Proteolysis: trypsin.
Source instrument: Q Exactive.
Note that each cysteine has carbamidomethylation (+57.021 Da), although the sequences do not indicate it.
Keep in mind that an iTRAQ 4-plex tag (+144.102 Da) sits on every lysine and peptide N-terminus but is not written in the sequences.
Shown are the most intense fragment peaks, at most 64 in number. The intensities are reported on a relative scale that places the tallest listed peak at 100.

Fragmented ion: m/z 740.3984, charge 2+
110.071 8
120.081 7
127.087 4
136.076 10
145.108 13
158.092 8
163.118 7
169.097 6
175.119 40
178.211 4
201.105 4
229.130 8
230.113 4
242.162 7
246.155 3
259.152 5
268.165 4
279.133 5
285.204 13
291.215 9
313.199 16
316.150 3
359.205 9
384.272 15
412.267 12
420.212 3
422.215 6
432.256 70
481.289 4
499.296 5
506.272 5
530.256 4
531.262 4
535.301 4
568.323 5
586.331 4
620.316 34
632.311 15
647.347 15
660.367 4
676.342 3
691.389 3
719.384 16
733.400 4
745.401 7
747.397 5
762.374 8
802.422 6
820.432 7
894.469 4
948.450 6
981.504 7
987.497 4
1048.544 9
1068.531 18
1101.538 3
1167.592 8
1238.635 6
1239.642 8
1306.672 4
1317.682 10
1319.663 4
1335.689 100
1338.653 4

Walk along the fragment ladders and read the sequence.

Precursor record: m/z 740.3984 | charge 2+ | neutral mass 1478.782 Da.

y-ion ladder, read starting at the C-terminus, from H2O plus a proton (19.018):
y1 175.119: +156.101 = R
y2 246.155: +71.036 = A
y4 432.256: +186.101 = possibly S + V (order not shown)
y6 660.367: +228.111 = possibly D + L/I, or E + V, or M + P (order not shown)
y7 747.397: +87.030 = S
y8 894.469: +147.072 = F
y9 981.504: +87.035 = S
y10 1068.531: +87.027 = S
y11 1167.592: +99.061 = V
y12 1238.635: +71.043 = A
Whole peptide (MH+) minus the last y ion: 241.15 = P with the terminal +144.10

The b ladder begins at 1.007 (a proton) and is read from the N-terminus:
b1 242.162: +241.155 = P with the terminal +144.10
b2 313.199: +71.037 = A
b3 412.267: +99.068 = V
b4 499.296: +87.029 = S
b5 586.331: +87.035 = S
b6 733.400: +147.069 = F
b7 820.432: +87.032 = S
b9 1048.544: +228.112 = possibly D + L/I, or E + V, or M + P (order not shown)

These singly charged ions give only part of the sequence: PAVSSFS[gap 228.112][gap 186.101]AR.

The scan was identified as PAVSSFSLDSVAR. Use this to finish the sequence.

228.112: LD, 228.111 by calculation
186.101: SV, 186.100 by calculation
Total: 1478.785 Da calculated, 1478.782 Da from the precursor.

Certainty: near certain, 99%
Matched peaks: immonium F at 120.081; cleaved tag at 145.108; y1-NH3 at 158.092; y1 at 175.119; y2-NH3 at 229.130; b1 at 242.162; y2 at 246.155; a2 at 285.204; b2 at 313.199; internal-SLD at 316.150; a3 at 384.272; b3 at 412.267; y4 at 432.256; b4-H2O at 481.289; b4 at 499.296; y5-NH3 at 530.256; b5-H2O at 568.323; b5 at 586.331; y6 at 660.367; b6 at 733.400; y7 at 747.397; b7-H2O at 802.422; b7 at 820.432; y8 at 894.469; y9 at 981.504; b9 at 1048.544; y10 at 1068.531; y11 at 1167.592; y12 at 1238.635; y12 isotope at 1239.642